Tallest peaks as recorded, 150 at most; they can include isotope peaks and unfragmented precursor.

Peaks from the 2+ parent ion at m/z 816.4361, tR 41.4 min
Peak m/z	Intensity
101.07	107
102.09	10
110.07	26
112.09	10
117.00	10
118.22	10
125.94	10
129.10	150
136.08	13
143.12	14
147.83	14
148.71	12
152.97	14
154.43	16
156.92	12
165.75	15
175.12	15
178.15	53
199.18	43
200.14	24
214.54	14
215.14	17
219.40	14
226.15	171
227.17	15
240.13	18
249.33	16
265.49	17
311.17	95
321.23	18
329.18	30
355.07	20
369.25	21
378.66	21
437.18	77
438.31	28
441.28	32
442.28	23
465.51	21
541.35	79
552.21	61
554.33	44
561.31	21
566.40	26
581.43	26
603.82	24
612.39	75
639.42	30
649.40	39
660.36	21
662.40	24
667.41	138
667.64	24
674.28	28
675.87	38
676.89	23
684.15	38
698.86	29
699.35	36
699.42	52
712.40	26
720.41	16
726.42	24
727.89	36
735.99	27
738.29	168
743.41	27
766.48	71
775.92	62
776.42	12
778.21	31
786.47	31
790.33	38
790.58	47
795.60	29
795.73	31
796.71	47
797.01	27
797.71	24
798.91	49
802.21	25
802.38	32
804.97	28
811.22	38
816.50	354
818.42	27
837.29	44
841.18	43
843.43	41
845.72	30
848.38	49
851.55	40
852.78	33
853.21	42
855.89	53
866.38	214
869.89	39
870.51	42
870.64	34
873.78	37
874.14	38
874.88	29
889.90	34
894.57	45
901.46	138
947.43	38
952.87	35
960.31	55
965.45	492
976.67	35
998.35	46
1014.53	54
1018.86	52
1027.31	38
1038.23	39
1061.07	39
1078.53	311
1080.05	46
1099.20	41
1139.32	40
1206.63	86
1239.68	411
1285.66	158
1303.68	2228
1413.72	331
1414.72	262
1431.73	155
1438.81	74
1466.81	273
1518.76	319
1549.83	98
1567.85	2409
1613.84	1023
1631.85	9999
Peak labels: 437.18 (y3) | 552.21 (y4) | 738.29 (y5) | 866.38 (y6) | 965.45 (y7) | 1078.53 (y8) | 1206.63 (y9) | 603.82 (y9^2) | 1303.68 (y10) | 1431.73 (y11) | 1518.76 (y12) | 329.18 (b3) | 554.33 (b5) | 667.41 (b6) | 766.48 (b7) | 894.57 (b8) | 1466.81 (b12) | 674.28 (y5-CH4SO) | 802.38 (y6-CH4SO) | 901.46 (y7-CH4SO) | 947.43 (y7-H2O) | 1014.53 (y8-CH4SO) | 1239.68 (y10-CH4SO) | 1285.66 (y10-H2O) | 1413.72 (y11-H2O) | 311.17 (b3-H2O) | 649.40 (b6-H2O) | 639.42 (a6) | 1438.81 (a12) | 1631.85 (precursor) | 438.31 (int. PKIV) | 566.40 (int. PKIVK) | 101.07 (immonium Q) | 112.09 (immonium R-NH3) | 1414.72 (y11-H2O iso1)
Best candidate: LSQPKIVKWDRDM(ox)
Confidence in the match: 98%
Chemical formula: C72H118N20O21S; Mass error: +4.6 ppm; Intensity explained: 70%; Bonds covered: 11 of 12; Source protein: Beta-2-microglobulin (B2M, P61769); Position in protein: 107-119; Observed mass: 1630.858 Da; Order not shown by the fragments: R11-D12

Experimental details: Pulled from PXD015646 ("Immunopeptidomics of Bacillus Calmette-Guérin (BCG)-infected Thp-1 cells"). Experimental condition: organism: Homo sapiens infected with Mycobacterium bovis BCG; strain: THP-1; material: macrophage-like cells (PMA-differentiated); treatment: infection with BCG-GFP; extract: HLA class I-bound peptides (W6/32 immunoprecipitation); fraction: pooled even HPLC fractions. Prep note: protease digestion skipped. Instrument used: Orbitrap Fusion Lumos.